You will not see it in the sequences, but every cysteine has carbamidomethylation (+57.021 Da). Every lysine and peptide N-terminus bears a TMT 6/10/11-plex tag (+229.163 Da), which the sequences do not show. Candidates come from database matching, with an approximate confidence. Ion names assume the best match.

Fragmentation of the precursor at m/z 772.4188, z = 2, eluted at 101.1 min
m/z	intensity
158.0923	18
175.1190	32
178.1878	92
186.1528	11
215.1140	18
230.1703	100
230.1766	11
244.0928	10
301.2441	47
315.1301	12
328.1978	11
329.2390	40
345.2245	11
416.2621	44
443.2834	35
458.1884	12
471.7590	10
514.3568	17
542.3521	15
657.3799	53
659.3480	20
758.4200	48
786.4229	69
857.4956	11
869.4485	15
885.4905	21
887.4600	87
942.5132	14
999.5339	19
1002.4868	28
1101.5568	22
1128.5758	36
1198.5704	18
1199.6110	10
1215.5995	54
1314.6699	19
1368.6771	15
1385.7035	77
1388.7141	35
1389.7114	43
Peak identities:
y1+: 175.1190
y3+: 345.2245
y4+: 416.2621
y7+: 659.3480
y8+: 758.4200
y9+: 887.4600
y10+: 1002.4868
y11+: 1101.5568
y12+: 1215.5995
b1+: 329.2390
b2+: 443.2834
b3+: 542.3521
b4+: 657.3799
b5+: 786.4229
b6+: 885.4905
b7+: 942.5132
b8+: 999.5339
b9+: 1128.5758
b10+: 1199.6110
y1-NH3+: 158.0923
y2-NH3+: 215.1140
y3-NH3+: 328.1978
y9-H2O+: 869.4485
y12-NH3+: 1198.5704
a1+: 301.2441
a3+: 514.3568
a6+: 857.4956
int(GGE): 244.0928
int(GGEA): 315.1301
int(NVDE): 458.1884
tag ion: 230.1703
Interpretation: VNVDEVGGEALGR (99%)
Mods: only the fixed ones
Chemical formula: C62[13C]4H111N18[15N]O23
Theoretical neutral mass: 1542.8205 Da
Precursor mass error: +1.7 ppm
Explained intensity: 75%
Backbone bonds with an ion: 11 of 12
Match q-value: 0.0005
Protein: Hemoglobin subunit beta (HBB, P68871)
Location: 19-31
Order not fixed by the main ion series: L11-G12

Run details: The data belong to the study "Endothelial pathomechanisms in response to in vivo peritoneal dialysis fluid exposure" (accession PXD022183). The sample was sourced from Homo sapiens. enzyme=trypsin. Measured on Q Exactive (HCD).